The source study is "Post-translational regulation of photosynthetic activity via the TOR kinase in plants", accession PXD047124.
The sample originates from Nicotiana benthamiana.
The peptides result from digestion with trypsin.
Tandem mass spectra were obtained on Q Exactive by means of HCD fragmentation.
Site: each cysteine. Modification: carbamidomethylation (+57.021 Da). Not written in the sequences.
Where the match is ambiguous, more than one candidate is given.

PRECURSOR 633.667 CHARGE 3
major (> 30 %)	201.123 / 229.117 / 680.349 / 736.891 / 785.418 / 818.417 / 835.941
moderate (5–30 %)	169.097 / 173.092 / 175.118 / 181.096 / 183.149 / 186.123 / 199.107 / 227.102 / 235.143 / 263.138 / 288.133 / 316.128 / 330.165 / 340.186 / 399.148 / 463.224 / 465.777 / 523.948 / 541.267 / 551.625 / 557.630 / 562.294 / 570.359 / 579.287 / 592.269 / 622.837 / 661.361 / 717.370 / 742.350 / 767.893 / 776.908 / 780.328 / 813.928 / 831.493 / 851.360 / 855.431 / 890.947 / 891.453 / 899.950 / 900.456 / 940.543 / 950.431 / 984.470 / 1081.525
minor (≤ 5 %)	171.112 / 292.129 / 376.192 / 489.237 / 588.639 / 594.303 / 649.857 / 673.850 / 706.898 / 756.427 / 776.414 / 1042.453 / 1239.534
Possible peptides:
  VETPIDANEIRITSQGR 99%
Modified residues: none | Theoretical neutral mass: 1897.9858 Da | Explained intensity: 51% | Bond coverage: 9 of 16 | Neutral mass: 1897.979 Da | Residues the ladder does not order: A7-E9, I10-R11, I12-G16
Matched peaks: 171.11 int. TP-CO; 175.12 y1+; 181.10 int. TP-H2O; 199.11 int. TP; 201.12 a2+; 229.12 b2+; 330.17 b3+; 465.78 y8++; 523.95 y14+++; 557.63 y15+++; 622.84 y11++; 661.36 y6+; 680.35 y12++; 736.89 y13++; 776.41 y14-H2O++; 776.91 y14-NH3++; 785.42 y14++; 835.94 y15++; 891.45 y16-H2O++; 900.46 y16++